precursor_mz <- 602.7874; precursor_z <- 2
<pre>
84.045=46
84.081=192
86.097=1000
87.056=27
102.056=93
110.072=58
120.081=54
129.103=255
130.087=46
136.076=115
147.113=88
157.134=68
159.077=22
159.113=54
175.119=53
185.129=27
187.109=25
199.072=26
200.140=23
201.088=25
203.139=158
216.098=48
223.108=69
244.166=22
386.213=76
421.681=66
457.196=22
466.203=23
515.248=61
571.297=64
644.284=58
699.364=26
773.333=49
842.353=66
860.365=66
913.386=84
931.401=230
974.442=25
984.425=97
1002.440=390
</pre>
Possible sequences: {"AKDEAEESAAIA": 0.65, "AKDEAEESAALA": 0.30}
These differ only by I and L, which have the same mass.
Ions assigned (first sequence):
y2 203.139
b2 200.140
b5 515.248
b6 644.284
b7 773.333
b8 860.365
b9 931.401
b9^2 466.203
b10 1002.440
y2-18 185.129
b8-18 842.353
b8-18^2 421.681
b9-18 913.386
b9-18^2 457.196
b10-18 984.425
a10 974.442
int(SA) 159.077
int(EA) 201.088
E-18 immonium 84.045
K-17 immonium 84.081
L/I immonium 86.097
E immonium 102.056

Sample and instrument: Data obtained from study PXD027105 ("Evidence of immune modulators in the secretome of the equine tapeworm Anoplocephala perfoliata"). Sample details: organism: Anoplocephala perfoliata; material: excretory-secretory products (culture supernatant of adult worms); medium: supplemented DMEM; time: 5 h in vitro maintenance. The proteins underwent trypsin digestion. Which instrument? Q Exactive HF.